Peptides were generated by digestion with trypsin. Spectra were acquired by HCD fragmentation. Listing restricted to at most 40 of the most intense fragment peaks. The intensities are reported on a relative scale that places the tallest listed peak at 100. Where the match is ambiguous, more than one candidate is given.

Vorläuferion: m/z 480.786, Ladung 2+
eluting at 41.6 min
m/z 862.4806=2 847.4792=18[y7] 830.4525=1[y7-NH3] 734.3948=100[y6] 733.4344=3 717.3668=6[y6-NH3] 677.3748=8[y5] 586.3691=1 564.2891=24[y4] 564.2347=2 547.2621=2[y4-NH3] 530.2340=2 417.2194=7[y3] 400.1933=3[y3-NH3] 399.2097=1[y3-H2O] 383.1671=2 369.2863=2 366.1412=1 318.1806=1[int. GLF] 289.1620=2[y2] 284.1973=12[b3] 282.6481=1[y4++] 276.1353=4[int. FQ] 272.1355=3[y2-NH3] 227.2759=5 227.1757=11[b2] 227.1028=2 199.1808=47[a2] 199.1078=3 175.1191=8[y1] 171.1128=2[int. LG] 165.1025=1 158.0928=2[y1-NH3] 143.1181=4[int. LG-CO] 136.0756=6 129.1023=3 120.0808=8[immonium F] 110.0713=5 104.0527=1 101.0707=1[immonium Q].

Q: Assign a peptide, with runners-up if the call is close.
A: LLGLFQNR
Estimated confidence: 0.99

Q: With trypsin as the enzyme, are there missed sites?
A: There are none.